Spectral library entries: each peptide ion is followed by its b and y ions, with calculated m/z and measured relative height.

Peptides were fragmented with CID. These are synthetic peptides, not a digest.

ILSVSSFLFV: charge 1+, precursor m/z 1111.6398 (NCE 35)
378.239; 1 = y3
413.276; 1 = b4
500.308; 2 = b5
525.307; 4 = y4
587.340; 4 = b6
612.339; 8 = y5
699.371; 30 = y6
734.408; 34 = b7
798.440; 10 = y7
847.492; 46 = b8
885.472; 23 = y8
994.561; 100 = b9
998.556; 4 = y9

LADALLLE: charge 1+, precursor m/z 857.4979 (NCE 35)
261.145; 2 = y2
300.155; 5 = b3
371.193; 8 = b4
374.229; 3 = y3
484.277; 32 = b5
487.313; 12 = y4
558.350; 3 = y5
597.361; 94 = b6
673.377; 18 = y6
710.445; 100 = b7
744.414; 8 = y7

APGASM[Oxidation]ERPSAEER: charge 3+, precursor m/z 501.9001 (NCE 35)
152.584; 1 = y2^2
169.097; 3 = b2
175.119; 2 = y1
217.106; 1 = y3^2
226.119; 2 = b3
252.624; 1 = y4^2
296.140; 1 = y5^2
297.156; 3 = b4
304.162; 8 = y2
344.667; 1 = y6^2
384.188; 1 = b5
408.687; 2 = b8^2
422.717; 2 = y7^2
433.204; 1 = y3
457.213; 9 = b9^2
487.239; 4 = y8^2
531.223; 1 = b6
536.248; 1 = b11^2
560.756; 3 = y9^2
591.273; 1 = y5
600.769; 6 = b12^2
604.272; 20 = y10^2
639.791; 7 = y11^2
660.266; 1 = b7
665.291; 2 = b13^2
668.302; 100 = y12^2
688.326; 2 = y6
716.828; 10 = y13^2
816.367; 1 = b8
844.427; 1 = y7
913.420; 1 = b9
1000.452; 1 = b10

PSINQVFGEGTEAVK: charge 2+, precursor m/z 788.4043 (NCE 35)
246.181; 2 = y2
298.176; 2 = b3
317.218; 4 = y3
367.190; 1 = y7^2
412.219; 5 = b4
446.261; 3 = y4
469.235; 1 = y9^2
540.278; 13 = b5
547.309; 3 = y5
604.330; 32 = y6
639.346; 23 = b6
696.362; 5 = y13^2
733.373; 7 = y7
739.878; 3 = y14^2
790.394; 2 = y8
843.436; 1 = b8
937.463; 100 = y9
972.479; 12 = b9
1029.500; 1 = b10
1036.531; 42 = y10
1130.548; 1 = b11
1164.589; 15 = y11
1259.590; 5 = b12
1278.632; 23 = y12
1330.627; 6 = b13
1391.717; 6 = y13
1429.696; 8 = b14
1478.749; 1 = y14

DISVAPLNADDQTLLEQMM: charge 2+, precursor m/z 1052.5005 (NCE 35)
316.150; 4 = b3
409.157; 21 = y3
415.219; 10 = b4
486.256; 53 = b5
538.200; 34 = y4
583.309; 8 = b6
651.284; 46 = y5
696.393; 17 = b7
764.368; 23 = y6
810.436; 21 = b8
865.416; 33 = y7
881.473; 19 = b9
993.474; 9 = y8
996.500; 58 = b10
1108.501; 10 = y9
1111.527; 12 = b11
1223.528; 21 = y10
1239.585; 24 = b12
1294.565; 17 = y11
1340.633; 18 = b13
1408.608; 22 = y12
1453.717; 70 = b14
1521.692; 4 = y13
1566.801; 73 = b15
1618.745; 100 = y14
1689.782; 44 = y15
1695.844; 32 = b16
1788.851; 1 = y16
1823.902; 17 = b17
1875.883; 1 = y17